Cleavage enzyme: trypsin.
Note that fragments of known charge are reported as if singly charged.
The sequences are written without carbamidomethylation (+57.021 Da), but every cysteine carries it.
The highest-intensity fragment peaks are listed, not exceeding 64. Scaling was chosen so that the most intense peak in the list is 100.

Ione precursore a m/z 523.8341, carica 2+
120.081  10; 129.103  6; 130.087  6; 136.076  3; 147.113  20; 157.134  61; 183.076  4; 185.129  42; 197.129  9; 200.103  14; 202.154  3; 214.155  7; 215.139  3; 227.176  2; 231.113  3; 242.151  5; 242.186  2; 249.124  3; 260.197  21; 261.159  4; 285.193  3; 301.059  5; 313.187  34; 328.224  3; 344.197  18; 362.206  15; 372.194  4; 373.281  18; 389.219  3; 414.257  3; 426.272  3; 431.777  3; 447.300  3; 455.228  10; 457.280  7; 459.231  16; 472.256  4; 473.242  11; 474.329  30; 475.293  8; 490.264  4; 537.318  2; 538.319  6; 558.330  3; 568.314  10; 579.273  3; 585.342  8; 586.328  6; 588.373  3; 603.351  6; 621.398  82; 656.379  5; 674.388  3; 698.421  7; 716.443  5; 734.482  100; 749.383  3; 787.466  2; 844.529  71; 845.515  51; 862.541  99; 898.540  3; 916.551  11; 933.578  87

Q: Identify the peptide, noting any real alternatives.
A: LAQLFTLLK
Confidence: 99%

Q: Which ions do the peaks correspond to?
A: 147.113 y1, 260.197 y2, 373.281 y3, 474.329 y4, 621.398 y5, 734.482 y6, 862.541 y7, 431.777 y7++, 933.578 y8, 185.129 b2, 313.187 b3, 426.272 b4, 674.388 b6, 787.466 b7, 129.103 y1-H2O, 130.087 y1-NH3, 242.186 y2-H2O, 844.529 y7-H2O, 845.515 y7-NH3, 916.551 y8-NH3, 656.379 b6-H2O, 157.134 a2, 285.193 a3, 197.129 internal-TL-H2O, 200.103 internal-AQ, 214.155 internal-QL-CO, 215.139 internal-TL, 227.176 internal-LL, 231.113 internal-FT-H2O, 242.151 internal-QL, 249.124 internal-FT, 261.159 internal-LF, 328.224 internal-TLL, 344.197 internal-LFT-H2O, 362.206 internal-LFT, 389.219 internal-QLF, 475.293 internal-LFTL, 490.264 internal-QLFT, 120.081 imm F